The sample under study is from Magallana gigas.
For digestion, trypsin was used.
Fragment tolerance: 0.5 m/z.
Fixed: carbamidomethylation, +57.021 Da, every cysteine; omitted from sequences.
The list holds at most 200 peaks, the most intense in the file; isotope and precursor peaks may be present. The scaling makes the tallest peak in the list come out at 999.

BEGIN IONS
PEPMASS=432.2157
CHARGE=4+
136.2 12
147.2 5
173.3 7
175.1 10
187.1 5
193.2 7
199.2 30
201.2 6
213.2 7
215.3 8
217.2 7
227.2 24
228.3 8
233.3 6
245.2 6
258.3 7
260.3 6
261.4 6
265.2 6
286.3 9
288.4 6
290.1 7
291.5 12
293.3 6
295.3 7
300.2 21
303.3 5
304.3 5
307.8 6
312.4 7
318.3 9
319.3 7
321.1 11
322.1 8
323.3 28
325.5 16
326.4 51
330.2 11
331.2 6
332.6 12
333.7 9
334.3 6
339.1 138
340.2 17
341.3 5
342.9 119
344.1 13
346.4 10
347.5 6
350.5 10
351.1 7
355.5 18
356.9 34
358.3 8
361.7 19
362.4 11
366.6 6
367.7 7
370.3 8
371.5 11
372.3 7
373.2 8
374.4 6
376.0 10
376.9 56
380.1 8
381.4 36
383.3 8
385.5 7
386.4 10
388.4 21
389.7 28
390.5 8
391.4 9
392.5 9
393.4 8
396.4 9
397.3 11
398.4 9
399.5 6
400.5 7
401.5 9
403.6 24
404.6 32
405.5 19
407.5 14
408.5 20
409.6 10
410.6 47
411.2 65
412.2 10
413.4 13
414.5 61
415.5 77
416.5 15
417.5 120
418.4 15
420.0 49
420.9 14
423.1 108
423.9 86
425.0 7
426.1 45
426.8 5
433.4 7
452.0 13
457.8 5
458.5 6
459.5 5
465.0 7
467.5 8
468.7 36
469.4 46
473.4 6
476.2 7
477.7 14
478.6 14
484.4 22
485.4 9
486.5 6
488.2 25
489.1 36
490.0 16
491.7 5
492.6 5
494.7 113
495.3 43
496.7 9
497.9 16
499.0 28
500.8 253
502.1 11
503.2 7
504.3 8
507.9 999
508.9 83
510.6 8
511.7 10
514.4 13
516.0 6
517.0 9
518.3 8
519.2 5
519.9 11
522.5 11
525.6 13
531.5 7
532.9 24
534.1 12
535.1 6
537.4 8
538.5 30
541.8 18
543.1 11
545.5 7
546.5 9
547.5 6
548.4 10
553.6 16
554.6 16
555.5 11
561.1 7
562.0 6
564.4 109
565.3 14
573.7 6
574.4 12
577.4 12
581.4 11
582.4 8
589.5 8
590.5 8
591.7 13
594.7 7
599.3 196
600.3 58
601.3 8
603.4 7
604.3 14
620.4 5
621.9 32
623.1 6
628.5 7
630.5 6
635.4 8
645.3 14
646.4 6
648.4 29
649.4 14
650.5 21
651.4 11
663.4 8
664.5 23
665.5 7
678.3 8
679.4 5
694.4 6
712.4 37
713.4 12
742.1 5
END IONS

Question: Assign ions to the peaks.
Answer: 507.9 is y8++, 339.1 is y8+++, 564.4 is y9++ +I, 621.9 is y10++ +D, 500.8 is y12+++ +QE, 227.2 is b2 +LI, 484.4 is b4 +QE, 599.3 is b5 +D, 712.4 is b6 +I, 417.5 is y7-H2O++, 199.2 is a2, 485.4 is b4 isotope, 600.3 is b5 isotope, 713.4 is b6 isotope

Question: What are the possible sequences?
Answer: {"LIQEDIYEAHEHTK": "confident"}

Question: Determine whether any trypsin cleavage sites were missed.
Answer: None were missed.